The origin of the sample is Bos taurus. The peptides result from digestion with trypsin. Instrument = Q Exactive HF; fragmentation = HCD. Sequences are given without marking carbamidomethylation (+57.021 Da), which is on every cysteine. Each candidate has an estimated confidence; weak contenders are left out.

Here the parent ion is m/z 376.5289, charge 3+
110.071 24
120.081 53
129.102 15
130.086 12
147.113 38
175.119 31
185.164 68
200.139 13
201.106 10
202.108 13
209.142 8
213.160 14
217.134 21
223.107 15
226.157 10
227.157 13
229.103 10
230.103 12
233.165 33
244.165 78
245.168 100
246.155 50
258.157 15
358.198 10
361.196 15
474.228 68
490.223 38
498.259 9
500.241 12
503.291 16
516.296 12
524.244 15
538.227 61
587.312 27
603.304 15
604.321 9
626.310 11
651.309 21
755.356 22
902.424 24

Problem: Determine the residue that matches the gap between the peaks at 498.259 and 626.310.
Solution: The peaks are 128.051 apart, matching glutamine (Q) with residue mass 128.059.

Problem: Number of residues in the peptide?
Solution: Residue count: 8.

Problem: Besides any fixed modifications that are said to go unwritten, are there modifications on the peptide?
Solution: No, nothing to report.

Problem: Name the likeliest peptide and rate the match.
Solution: KPFEQHWR
Reliability: 99%

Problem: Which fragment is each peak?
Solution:
- Imm-H, 110.071
- Imm-F, 120.081
- y1, 175.119
- b2, 226.157
- y2, 361.196
- y3, 498.259
- y7(2+), 500.241
- y4, 626.310
- y5, 755.356
- y6, 902.424